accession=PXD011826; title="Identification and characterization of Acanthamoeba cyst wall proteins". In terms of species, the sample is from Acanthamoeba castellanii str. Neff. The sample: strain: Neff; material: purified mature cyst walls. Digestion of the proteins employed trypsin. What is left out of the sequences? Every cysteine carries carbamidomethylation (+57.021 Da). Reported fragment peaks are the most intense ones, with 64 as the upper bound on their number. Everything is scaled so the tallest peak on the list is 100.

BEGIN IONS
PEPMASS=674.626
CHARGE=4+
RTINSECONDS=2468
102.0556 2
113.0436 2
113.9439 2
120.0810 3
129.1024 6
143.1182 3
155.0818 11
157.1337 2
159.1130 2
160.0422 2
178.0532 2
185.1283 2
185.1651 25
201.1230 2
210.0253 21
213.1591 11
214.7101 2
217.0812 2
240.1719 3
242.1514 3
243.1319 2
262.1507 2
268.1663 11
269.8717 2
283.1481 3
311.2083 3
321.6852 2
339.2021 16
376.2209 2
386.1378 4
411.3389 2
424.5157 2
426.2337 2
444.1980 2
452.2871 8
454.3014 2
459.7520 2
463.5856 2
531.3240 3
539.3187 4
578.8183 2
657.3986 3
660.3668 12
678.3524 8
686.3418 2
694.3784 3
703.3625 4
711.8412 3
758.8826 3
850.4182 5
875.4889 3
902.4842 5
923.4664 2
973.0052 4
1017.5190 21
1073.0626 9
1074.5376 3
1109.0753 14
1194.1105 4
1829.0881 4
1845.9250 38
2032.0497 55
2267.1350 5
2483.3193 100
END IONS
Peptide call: LVPGIAISVSELEKLEDELEEVRK
Estimated confidence: 90%
Not ruled out: -
Modified residues: none
Elemental formula: C119H203N29O41
Calculated mass: 2694.4691 Da
Bonds covered: 11 of 23
From protein: Proteasome assembly chaperone family protein (ACA1_245660, L8GL66)
Measured neutral mass: 2694.475 Da
Peak identities: 2483.3193 y22; 2032.0497 y17; 1845.9250 y15; 185.1651 a2; 1017.5190 y8; 339.2021 PGIA internal; 660.3668 y5; 155.0818 PG internal; 213.1591 b2; 268.1663 PGI internal; 1073.0626 y18^2; 452.2871 PGIAI internal; 129.1024 y1-18; 902.4842 y7; 973.0052 y16^2; 539.3187 PGIAIS internal; 531.3240 y4; 694.3784 y11^2; 242.1514 GIA internal; 758.8826 y12^2; 243.1319 EL internal; 102.0556 immonium E; 157.1337 IA-28 internal; 201.1230 IS internal; 185.1283 IA internal; 321.6852 y5-18^2; 217.0812 SE internal; 923.4664 y15^2